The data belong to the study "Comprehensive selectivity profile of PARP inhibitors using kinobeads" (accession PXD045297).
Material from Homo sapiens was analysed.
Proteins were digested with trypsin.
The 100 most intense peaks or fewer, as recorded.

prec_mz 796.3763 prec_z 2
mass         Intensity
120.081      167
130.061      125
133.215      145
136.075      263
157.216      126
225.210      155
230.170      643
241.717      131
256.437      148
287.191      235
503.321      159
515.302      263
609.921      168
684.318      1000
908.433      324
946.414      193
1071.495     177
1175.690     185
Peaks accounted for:
684.32  y5
946.41  y7 +FD
287.19  b1 +[+229.1629]-G
908.43  b6
1071.50  b7 +Y
503.32  a3
120.08  F immonium
136.08  Y immonium
230.17  whole tag
Best match: [+229.1629]-GMLDFDYVC[+57.0215]SR [0.70]